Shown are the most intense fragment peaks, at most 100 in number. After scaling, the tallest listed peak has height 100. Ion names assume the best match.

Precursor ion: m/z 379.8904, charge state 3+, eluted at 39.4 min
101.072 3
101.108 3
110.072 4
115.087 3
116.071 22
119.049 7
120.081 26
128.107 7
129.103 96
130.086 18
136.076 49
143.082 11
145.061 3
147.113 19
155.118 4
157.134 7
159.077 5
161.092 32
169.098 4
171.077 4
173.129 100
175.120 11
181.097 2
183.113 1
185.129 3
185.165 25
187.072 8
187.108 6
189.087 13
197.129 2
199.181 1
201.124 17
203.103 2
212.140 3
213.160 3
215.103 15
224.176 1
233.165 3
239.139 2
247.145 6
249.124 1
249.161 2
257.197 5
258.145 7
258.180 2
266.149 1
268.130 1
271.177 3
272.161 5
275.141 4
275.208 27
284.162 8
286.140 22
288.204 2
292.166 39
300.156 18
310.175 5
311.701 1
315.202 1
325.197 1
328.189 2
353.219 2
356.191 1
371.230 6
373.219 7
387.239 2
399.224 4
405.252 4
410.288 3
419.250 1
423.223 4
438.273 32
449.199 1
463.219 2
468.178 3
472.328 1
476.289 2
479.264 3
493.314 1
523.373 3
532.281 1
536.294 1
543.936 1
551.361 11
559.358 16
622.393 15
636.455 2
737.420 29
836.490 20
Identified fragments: [(147.113, "y1+ +K"), (275.208, "y2+ +K"), (438.273, "y3+ +Y"), (551.361, "y4+ +I"), (622.393, "y5+ +A"), (311.701, "y5++"), (737.420, "y6+ +D"), (836.490, "y7+ +V"), (189.087, "b2+ +TS"), (129.103, "y1-H2O+"), (130.086, "y1-NH3+"), (257.197, "y2-H2O+"), (258.180, "y2-NH3+"), (171.077, "b2-H2O+"), (284.162, "b3-H2O+"), (161.092, "a2+"), (286.140, "int(VDA)"), (300.156, "int(DAI)"), (328.189, "int(IVD)"), (399.224, "int(IVDA)"), (405.252, "int(IYK)"), (463.219, "int(DAIY)"), (476.289, "int(AIYK)"), (101.108, "immonium K"), (136.076, "immonium Y")]
Top candidate: TSIVDAIYKK (99%)
Molecular formula: C52H88N12O16
Calculated mass: 1136.6441 Da
Error: +4.6 ppm
Share of listed intensity explained: 49%
Backbone bonds with an ion: 8 of 9
Protein match: Integration host factor subunit beta (HMPREF9195_02101, A0AA87NR92)
Residues: 13-22
Neutral mass: 1136.649 Da
Order taken from the database: T1-S2

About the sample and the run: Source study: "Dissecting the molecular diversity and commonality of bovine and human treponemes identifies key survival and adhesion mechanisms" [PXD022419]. Sample details: material: cell pellet. The enzyme used for digestion was trypsin. Instrument used: Q Exactive.